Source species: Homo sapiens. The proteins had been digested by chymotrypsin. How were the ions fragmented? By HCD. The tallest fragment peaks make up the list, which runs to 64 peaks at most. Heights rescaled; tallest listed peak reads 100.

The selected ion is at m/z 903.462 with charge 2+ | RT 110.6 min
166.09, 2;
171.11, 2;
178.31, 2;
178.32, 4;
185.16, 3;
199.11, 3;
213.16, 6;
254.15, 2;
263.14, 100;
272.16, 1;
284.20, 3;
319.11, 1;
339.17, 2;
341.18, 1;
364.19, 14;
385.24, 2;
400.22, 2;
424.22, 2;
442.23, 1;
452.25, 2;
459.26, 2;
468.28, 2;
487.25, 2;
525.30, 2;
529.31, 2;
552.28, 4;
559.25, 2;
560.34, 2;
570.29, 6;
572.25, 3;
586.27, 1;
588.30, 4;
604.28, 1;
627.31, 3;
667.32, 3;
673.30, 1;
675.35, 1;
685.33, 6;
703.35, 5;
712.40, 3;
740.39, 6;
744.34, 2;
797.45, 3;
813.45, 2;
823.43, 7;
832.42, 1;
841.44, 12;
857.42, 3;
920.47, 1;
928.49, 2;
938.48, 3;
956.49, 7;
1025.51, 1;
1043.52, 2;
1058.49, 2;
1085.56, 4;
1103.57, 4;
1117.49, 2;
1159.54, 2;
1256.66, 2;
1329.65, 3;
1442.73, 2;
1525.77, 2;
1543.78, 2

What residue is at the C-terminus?
Phenylalanine (F).

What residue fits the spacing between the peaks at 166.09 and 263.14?
Spacing 97.05 -> proline (P), residue mass 97.05.

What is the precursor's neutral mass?
1804.909 Da, which is the difference m/z − 1.00728 multiplied by 2.

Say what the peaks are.
m/z 166.09: y_1+
m/z 171.11: int. GL
m/z 185.16: a_2+
m/z 199.11: int. TP
m/z 213.16: b_2+
m/z 254.15: int. PGV
m/z 263.14: y_2+
m/z 272.16: int. GLT
m/z 284.20: b_3+
m/z 319.11: int. TGC[Carbamidomethyl]
m/z 341.18: int. PGVS
m/z 364.19: y_3+
m/z 385.24: b_4+
m/z 400.22: int. TQGL
m/z 442.23: int. PGVST
m/z 459.26: y_4-H2O+
m/z 468.28: b_5-H2O+
m/z 525.30: b_6-H2O+
m/z 570.29: int. PGVSTQ
m/z 675.35: a_7+
m/z 685.33: b_7-H2O+
m/z 703.35: b_7+
m/z 832.42: y_8-H2O+
m/z 857.42: b_9+
m/z 928.49: a_10+
m/z 938.48: b_10-H2O+
m/z 956.49: b_10+
m/z 1025.51: b_11-H2O+
m/z 1043.52: b_11+
m/z 1085.56: y_11-H2O+
m/z 1103.57: y_11+
m/z 1329.65: b_14+
m/z 1442.73: b_15+
m/z 1525.77: b_16-H2O+
m/z 1543.78: b_16+

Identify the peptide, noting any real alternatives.
VLATTGC[Carbamidomethyl]PGVSTQGLTPF (prob. 0.99)

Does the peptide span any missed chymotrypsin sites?
Yes, 2; the enzyme did not cut after L2 and L15.

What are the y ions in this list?
y1, y2, y3 and y11.